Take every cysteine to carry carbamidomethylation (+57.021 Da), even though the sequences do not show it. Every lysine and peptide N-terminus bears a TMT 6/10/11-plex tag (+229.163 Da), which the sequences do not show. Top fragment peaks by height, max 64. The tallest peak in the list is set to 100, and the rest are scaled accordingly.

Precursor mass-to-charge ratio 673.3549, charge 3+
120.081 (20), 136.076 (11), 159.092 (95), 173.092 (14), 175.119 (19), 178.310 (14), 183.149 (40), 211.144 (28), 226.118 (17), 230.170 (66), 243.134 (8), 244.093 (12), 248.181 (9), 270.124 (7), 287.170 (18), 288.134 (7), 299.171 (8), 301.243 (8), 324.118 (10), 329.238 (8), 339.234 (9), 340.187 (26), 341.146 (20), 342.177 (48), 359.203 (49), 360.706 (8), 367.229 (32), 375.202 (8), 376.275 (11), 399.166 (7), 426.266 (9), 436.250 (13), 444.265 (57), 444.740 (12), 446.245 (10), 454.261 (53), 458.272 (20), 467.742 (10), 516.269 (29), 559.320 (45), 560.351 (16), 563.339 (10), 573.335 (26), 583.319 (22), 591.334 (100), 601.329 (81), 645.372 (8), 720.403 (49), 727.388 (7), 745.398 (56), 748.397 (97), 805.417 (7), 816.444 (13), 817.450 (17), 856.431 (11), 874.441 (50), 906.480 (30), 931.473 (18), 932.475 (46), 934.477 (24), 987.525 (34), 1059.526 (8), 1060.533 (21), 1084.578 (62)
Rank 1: HSFFWPLEWTVPSR
Chance of being right: 99%
Modifications: only the fixed ones | Chemical formula: C96[13C]4H137N22[15N]O22 | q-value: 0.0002 | Protein: Thioredoxin reductase 1, cytoplasmic (Txnrd1, Q9JMH6) | Taxon: Mus musculus | Specificity: one end was not made by the enzyme | Stretches of unproven order: P12-S13
What each peak is: 120.081 is imm. F | 159.092 is imm. W | 175.119 is y1 | 183.149 is internal PL-CO | 211.144 is internal PL | 230.170 is intact tag | 243.134 is internal LE | 270.124 is internal WT-H2O | 288.134 is internal WT | 339.234 is a1 | 340.187 is internal PLE | 342.177 is y3-NH3 | 359.203 is y3 | 367.229 is b1 | 426.266 is a2 | 436.250 is b2-H2O | 454.261 is b2 | 458.272 is y4 | 467.742 is b5^2 | 516.269 is b6^2 | 559.320 is y5 | 573.335 is a3 | 583.319 is b3-H2O | 601.329 is b3 | 720.403 is a4 | 727.388 is y6-H2O | 745.398 is y6 | 748.397 is b4 | 856.431 is y7-H2O | 874.441 is y7 | 906.480 is a5 | 934.477 is b5 | 987.525 is y8 | 1084.578 is y9

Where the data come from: The sample under study is from Mus musculus. Sample details: material: jejunal tissue. The proteins underwent trypsin digestion. Precursors were fragmented using HCD; instrument: Orbitrap Fusion Lumos.